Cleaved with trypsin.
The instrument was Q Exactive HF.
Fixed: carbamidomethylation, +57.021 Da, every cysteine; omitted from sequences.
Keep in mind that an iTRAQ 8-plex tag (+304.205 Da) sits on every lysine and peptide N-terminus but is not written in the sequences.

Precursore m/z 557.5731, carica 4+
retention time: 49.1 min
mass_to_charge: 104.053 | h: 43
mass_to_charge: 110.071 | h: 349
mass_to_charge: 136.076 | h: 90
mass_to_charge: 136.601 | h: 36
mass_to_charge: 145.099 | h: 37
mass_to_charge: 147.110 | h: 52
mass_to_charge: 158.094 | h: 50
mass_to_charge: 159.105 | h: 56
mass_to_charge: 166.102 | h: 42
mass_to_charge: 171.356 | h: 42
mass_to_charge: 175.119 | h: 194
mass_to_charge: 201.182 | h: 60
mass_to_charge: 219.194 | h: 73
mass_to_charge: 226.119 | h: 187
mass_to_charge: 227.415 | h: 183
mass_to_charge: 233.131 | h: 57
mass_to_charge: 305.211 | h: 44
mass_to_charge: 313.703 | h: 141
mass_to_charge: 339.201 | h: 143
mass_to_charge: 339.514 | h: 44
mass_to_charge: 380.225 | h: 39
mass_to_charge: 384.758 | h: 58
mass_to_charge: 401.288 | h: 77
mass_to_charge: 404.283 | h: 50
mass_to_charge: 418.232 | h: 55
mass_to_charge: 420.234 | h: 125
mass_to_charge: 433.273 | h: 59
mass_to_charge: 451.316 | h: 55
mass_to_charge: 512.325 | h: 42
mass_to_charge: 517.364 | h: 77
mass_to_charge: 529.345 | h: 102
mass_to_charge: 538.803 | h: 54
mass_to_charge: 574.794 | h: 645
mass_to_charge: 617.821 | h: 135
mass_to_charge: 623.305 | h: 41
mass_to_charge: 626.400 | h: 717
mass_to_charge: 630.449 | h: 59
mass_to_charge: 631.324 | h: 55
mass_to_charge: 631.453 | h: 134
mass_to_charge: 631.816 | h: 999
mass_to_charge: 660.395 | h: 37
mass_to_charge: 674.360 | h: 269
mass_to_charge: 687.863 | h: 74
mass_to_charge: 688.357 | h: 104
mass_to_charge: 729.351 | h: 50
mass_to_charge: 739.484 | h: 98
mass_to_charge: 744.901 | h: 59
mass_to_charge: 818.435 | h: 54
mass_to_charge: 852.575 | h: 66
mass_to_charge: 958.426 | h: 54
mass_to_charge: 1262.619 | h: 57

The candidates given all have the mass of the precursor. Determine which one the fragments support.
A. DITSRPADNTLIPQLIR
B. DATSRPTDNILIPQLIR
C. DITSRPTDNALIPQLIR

Pick B, DATSRPTDNILIPQLIR.

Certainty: almost certain
Ion assignments: 158.094 -> y1-17 | 175.119 -> y1 | 226.119 -> internal PQ | 305.211 -> cleaved tag | 313.703 -> y5(2+) | 339.201 -> internal IPQ | 401.288 -> y3 | 418.232 -> b5(2+) | 420.234 -> b1 | 512.325 -> y4-17 | 529.345 -> y4 | 574.794 -> b8(2+) | 623.305 -> b9-17(2+) | 626.400 -> y5 | 631.816 -> b9(2+) | 688.357 -> b10(2+) | 739.484 -> y6 | 744.901 -> b11(2+) | 818.435 -> b5-17 | 852.575 -> y7 | 1262.619 -> b9